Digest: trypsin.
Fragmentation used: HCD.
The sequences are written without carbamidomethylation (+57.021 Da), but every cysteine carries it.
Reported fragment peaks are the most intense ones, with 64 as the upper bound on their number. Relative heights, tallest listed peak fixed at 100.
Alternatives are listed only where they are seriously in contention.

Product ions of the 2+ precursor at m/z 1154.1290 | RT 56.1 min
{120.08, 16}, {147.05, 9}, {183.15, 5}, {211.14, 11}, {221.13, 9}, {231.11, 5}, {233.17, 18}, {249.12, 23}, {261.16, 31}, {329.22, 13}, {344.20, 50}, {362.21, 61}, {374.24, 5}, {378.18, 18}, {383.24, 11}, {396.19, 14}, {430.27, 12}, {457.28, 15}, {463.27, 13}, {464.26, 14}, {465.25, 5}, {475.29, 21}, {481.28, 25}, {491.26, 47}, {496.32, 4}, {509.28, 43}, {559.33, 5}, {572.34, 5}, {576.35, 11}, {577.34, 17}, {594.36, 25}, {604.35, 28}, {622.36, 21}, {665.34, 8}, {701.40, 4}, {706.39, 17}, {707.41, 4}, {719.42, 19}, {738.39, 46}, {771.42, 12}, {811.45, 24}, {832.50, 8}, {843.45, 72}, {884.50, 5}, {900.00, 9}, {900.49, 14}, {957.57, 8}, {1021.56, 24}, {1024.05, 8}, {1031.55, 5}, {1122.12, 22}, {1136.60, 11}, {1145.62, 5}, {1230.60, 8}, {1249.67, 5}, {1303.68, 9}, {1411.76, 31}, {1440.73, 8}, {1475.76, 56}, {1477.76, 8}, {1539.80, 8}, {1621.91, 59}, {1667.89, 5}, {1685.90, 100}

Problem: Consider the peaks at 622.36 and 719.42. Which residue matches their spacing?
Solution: The residue mass of proline (P) is 97.05, which matches the gap of 97.06.

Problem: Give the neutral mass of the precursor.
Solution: The value is 2306.243 Da, the product of (m/z − 1.00728) and 2.

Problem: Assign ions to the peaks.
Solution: y3+ +HVK (383.24), y4+ +L (496.32), y6+ +M(ox)Q (771.42), y7+ +I (884.50), y8+ +H (1021.56), y9+ +D (1136.60), y10+ +I (1249.67), y12+ +PE (1475.76), y12++ (738.39), y14+ +PL (1685.90), y14++ (843.45), y15++ +L (900.00), y17++ +TF (1024.05), b2+ +LF (261.16), b3+ +T (362.21), b4+ +F (509.28), b5+ +L (622.36), b6+ +P (719.42), b7+ +L (832.50), b17++ (1031.55), y8-CH4SO+ (957.57), y12-CH4SO+ (1411.76), y12-CH4SO++ (706.39), y14-CH4SO+ (1621.91), y14-H2O+ (1667.89), y14-CH4SO++ (811.45), b3-H2O+ (344.20), b4-H2O+ (491.26), b5-H2O+ (604.35), b6-H2O+ (701.40), a2+ (233.17), a4+ (481.28), a5+ (594.36), prec-NH3++ (1145.62), LP-CO internal (183.15), LP internal (211.14), FT-CO internal (221.13), FT-H2O internal (231.11), FT internal (249.12), FTF-H2O internal (378.18), FTF internal (396.19), imm F (120.08), y15++ isotope (900.49)

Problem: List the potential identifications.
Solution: LFTFLPLPEIDHIM(ox)QLHVK, 99%

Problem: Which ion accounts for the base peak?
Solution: m/z: 1685.90 | Ion: y14+ | Description: the last 14 residues (PLPEIDHIMQLHVK), charge 1+